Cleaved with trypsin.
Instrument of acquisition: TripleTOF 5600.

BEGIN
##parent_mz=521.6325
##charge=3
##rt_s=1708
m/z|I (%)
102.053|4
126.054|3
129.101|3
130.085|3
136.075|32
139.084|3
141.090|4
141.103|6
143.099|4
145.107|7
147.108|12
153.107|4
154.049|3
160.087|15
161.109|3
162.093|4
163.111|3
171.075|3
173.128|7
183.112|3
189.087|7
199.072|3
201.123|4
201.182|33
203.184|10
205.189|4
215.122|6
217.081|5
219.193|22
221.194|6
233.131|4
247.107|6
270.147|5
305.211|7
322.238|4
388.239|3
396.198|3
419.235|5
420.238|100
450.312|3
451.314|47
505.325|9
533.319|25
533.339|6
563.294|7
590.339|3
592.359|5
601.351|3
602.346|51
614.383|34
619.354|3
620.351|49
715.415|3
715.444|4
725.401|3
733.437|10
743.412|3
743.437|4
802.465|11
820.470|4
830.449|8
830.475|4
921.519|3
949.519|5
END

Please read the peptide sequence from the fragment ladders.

Neutral mass 1561.876 Da (precursor m/z 521.6325, 3+).

Beginning at water plus a proton (19.018), read the y ions from the C-terminus:
y1 451.314: +432.296 = K(+304.21)
y2 614.383: +163.069 = Y
y3 743.412: +129.029 = E
y4 830.449: +87.037 = S
Last y -> MH+ (whole peptide): 732.43 = an unresolved gap

Reading from the N-terminal end, the b series starts at a proton (1.007):
b1 420.238: +419.231 = D with the terminal +304.21
b2 533.319: +113.081 = L/I
b3 620.351: +87.032 = S
b4 733.437: +113.086 = L/I
b5 820.470: +87.033 = S
b6 949.519: +129.049 = E
Gap from the last b ion to MH+ - H2O: 595.35 = a mass that would fit K(+304.21) + Y

The matched sequence, (itraq8)-DISLSEYK(itraq8), has a theoretical mass of 1561.881 Da. The masses do not tell L from I, so that choice is not read from the ladders.

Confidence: very strong, 99%
Peak assignments: immonium E at 102.053 | immonium Y at 136.075 | IS-CO internal at 173.128 | IS-H2O internal at 183.112 | SE-CO internal at 189.087 | SE-H2O internal at 199.072 | IS internal at 201.123 | SE internal at 217.081 | tag ion at 305.211 | b1 at 420.238 | y1 at 451.314 | a2 at 505.325 | b2 at 533.319 | a3 at 592.359 | b3-H2O at 602.346 | y2 at 614.383 | b3 at 620.351 | b4-H2O at 715.415 | y3-H2O at 725.401 | b4 at 733.437 | y3 at 743.412 | b5-H2O at 802.465 | b5 at 820.470 | y4 at 830.449 | a6 at 921.519 | b6 at 949.519